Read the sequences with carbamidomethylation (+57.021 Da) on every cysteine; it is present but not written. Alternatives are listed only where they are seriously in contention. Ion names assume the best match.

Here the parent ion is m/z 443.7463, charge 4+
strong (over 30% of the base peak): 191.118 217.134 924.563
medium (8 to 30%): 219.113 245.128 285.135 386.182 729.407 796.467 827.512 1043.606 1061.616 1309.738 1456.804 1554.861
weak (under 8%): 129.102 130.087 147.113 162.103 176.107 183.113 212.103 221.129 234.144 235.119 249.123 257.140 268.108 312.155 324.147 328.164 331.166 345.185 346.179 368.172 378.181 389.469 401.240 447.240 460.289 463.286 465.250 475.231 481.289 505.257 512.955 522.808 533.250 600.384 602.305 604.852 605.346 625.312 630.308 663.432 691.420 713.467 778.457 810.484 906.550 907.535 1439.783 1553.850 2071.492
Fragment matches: 147.113 (y1 +K); 234.144 (y2 +S); 600.384 (y5 +RPL); 713.467 (y6 +I); 827.512 (y7 +N); 924.563 (y8 +P); 1061.616 (y9 +H); 604.852 (y10^2 +F); 1309.738 (y11 +T); 1456.804 (y12 +F); 1553.850 (y13 +P); 219.113 (b2 +AF); 129.102 (y1-H2O); 130.087 (y1-NH3); 810.484 (y7-NH3); 906.550 (y8-H2O); 907.535 (y8-NH3); 1043.606 (y9-H2O); 1439.783 (y12-NH3); 191.118 (a2); 212.103 (internal PN); 217.134 (internal FP-CO); 221.129 (internal FT-CO); 235.119 (internal HP); 245.128 (internal FP); 249.123 (internal FT); 257.140 (internal FH-CO); 285.135 (internal FH); 328.164 (internal PFT-H2O); 346.179 (internal PFT); 368.172 (internal TFH-H2O); 386.182 (internal TFH); 481.289 (internal PNIR); 533.250 (internal FTFH); 630.308 (internal PFTFH); 691.420 (internal PNIRPL)
Call: AFPFTFHPNIRPLSK
Confidence: confident
PTMs: none
Calculated monoisotopic mass: 1770.9570 Da
Precursor mass error: -0.5 ppm
Protein match: N-acetyltransferase domain-containing protein (SMACR_12102, A0A8S9A360)
Location: 66-80
Species: Sordaria macrospora
Observed mass: 1770.956 Da
Order not fixed by the main ion series: A1-F2, R11-L13

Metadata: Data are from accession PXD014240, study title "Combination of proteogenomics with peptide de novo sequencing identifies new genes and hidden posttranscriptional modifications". Organism of origin: Sordaria macrospora. Recorded for this sample: strain: R19027 (wild type); genotype: wild type; genome: PRJNA391581; material: mycelium; time: 7 days; medium: BMM liquid medium; method: trypsin digestion, pH 8. Cleaved with trypsin.